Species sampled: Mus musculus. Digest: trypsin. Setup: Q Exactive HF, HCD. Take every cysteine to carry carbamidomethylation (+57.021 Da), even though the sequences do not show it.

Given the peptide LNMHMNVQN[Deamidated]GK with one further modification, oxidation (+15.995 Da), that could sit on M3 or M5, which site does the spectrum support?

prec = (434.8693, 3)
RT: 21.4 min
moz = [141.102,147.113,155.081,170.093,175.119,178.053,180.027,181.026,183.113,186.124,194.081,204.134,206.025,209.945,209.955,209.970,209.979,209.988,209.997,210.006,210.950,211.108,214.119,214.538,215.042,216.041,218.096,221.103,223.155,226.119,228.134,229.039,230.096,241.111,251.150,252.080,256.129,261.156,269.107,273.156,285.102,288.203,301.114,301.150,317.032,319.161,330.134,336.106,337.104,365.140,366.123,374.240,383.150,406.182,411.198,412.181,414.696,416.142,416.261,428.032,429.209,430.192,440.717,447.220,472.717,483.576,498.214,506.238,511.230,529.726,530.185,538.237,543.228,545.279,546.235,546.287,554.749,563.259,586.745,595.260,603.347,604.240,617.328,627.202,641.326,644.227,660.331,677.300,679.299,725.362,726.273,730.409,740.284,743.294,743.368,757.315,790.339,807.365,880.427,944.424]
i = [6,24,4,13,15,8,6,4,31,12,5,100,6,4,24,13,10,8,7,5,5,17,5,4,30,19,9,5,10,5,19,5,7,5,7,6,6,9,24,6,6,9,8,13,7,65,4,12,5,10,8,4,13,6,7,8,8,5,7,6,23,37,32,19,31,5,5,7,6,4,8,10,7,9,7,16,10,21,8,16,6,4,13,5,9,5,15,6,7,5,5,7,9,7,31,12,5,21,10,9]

It is M5, and not M3, that fits y8^2 at 472.717, y7 at 807.365 and y8 at 944.424. So it is M5: LNMHM[Oxidation]NVQN[Deamidated]GK.

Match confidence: 99%
Labelled peaks: y1 (147.113), y2 (204.134), y3 (319.161), y4 (447.220), y5 (546.287), y6 (660.331), y7 (807.365), y8 (944.424), y8^2 (472.717), y9^2 (538.237), y10^2 (595.260), b2 (228.134), b6 (757.315), y2-H2O (186.124), y3-H2O (301.150), y4-H2O (429.209), y4-NH3 (430.192), y7-CH4SO (743.368), y7-NH3 (790.339), y8-CH4SO (880.427), y8-CH4SO^2 (440.717), y9-CH4SO^2 (506.238), y9-NH3^2 (529.726), y10-CH4SO^2 (563.259), y10-NH3^2 (586.745), b2-NH3 (211.108), b6-NH3 (740.284), int QN[Deamidated]G (301.114), int NMH (383.150), int MHM[Oxidation] (416.142), int HM[Oxidation]NV (498.214), int NMHM[Oxidation] (530.185)